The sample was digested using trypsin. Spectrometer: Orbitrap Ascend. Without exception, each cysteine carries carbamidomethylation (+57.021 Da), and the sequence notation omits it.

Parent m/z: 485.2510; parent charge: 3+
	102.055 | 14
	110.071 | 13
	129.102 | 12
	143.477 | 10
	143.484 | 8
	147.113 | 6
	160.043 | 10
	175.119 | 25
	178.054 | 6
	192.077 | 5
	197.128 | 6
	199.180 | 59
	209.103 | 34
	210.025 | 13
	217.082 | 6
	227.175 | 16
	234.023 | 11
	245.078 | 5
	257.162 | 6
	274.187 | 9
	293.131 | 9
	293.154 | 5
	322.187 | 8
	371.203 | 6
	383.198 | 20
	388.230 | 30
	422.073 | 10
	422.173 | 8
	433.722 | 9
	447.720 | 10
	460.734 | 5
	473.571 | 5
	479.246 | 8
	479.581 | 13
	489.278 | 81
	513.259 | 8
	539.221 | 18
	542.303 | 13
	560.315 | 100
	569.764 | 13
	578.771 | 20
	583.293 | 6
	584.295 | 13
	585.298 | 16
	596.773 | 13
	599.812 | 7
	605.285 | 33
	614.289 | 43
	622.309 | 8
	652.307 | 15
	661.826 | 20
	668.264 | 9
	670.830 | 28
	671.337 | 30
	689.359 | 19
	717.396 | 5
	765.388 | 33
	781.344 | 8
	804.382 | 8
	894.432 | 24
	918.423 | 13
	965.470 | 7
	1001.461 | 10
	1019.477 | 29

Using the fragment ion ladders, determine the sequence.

With m/z 485.2510 and charge 3+, the precursor has a neutral mass of 1452.731 Da.

Series: y; read from: C-terminus; start: water plus a proton (19.018):
y1 175.119: +156.101 = R
y2 274.187: +99.068 = V
y3 388.230: +114.043 = N
y4 489.278: +101.048 = T
y5 560.315: +71.037 = A
y6 689.359: +129.044 = E
y7 804.382: +115.023 = D
y8 918.423: +114.041 = N
y9 1019.477: +101.054 = T
Spacing between the final y ion and MH+: 434.26 = an unassigned stretch

b series | from N-terminus | start H+ (1.007):
b2 227.175: +226.168 = maybe L/I + L/I
b? 765.388: +538.213 = an unassigned stretch
b? 894.432: +129.044 = E
b? 965.470: +71.038 = A

Across the two ladders, b 227.175 to the complement of y 1019.477: 208.09 = a gap that could be A + H

The steps fix (226.168 Da)(208.09 Da)TNDEATNVR, where a mass stands for residues that they leave open.

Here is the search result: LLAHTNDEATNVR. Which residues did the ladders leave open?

Gap 226.168 -> LL (226.168)
Gap 208.09 -> AH (208.096)
Peptide mass: 1452.732 Da (calculated).

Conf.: 99%
Assigned peaks:
m/z 560.32: y5
m/z 489.28: y4
m/z 199.18: a2
m/z 614.29: y11++
m/z 209.10: int AH
m/z 765.39: b7
m/z 605.29: y11-H2O++
m/z 671.34: y12++ M+1
m/z 388.23: y3
m/z 1019.48: y9
m/z 670.83: y12++
m/z 175.12: y1
m/z 894.43: b8
m/z 383.20: b7++
m/z 578.77: y10++
m/z 661.83: y12-H2O++
m/z 689.36: y6
m/z 227.18: b2
m/z 102.06: imm. E
m/z 110.07: imm. H
m/z 569.76: y10-H2O++
m/z 542.30: y5-H2O
m/z 918.42: y8
m/z 479.58: precursor-NH3+++
m/z 1001.46: y9-H2O
m/z 447.72: b8++
m/z 274.19: y2
m/z 804.38: y7
m/z 322.19: int LAH
m/z 479.25: precursor-H2O+++
m/z 965.47: b9
m/z 257.16: y2-NH3
m/z 371.20: y3-NH3
m/z 217.08: int DE-CO
m/z 245.08: int DE